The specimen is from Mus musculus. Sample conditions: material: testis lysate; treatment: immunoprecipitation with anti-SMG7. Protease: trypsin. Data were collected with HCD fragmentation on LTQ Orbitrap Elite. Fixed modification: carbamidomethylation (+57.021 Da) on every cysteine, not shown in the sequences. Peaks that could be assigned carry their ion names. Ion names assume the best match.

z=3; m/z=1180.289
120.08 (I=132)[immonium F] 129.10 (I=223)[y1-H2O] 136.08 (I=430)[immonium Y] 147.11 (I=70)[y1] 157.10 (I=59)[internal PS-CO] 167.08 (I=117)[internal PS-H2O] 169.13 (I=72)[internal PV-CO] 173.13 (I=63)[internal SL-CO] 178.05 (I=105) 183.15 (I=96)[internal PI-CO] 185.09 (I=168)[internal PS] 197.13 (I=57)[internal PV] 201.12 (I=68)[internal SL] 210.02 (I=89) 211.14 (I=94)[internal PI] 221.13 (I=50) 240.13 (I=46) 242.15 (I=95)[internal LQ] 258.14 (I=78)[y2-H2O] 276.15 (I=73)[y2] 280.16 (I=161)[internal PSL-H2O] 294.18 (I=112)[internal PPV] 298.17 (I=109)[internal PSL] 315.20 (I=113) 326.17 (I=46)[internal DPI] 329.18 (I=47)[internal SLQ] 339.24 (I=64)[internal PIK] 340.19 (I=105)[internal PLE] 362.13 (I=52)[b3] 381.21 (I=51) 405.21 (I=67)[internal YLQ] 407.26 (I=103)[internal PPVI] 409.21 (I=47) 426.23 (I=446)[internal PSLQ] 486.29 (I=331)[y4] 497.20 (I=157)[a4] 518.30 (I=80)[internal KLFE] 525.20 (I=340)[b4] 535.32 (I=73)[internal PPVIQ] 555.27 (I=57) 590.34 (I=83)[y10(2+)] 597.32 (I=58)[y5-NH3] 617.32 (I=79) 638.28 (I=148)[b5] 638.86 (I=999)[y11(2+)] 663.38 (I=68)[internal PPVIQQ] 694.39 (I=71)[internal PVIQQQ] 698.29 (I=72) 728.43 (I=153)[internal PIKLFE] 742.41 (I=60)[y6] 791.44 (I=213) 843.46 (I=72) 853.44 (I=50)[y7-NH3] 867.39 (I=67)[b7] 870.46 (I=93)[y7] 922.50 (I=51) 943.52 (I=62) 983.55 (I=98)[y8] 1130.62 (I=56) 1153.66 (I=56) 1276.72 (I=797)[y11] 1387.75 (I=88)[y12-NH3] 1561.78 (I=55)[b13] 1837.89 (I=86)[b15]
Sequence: (-17.03)-QSYYLQTQDPIKLFEPSLQPPVIQQQPLEK
Reliability: 0.90
Other possibilities: -
Elemental formula: C164H252N38O49
Calculated mass: 3537.8395 Da
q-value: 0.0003
Taxon: Mus musculus
Measured neutral mass: 3537.845 Da
Order taken from the database: Q1-Y3, Q6-T7, Q8-L13, F14-E15, P16-Q19, P21-V22, P27-L28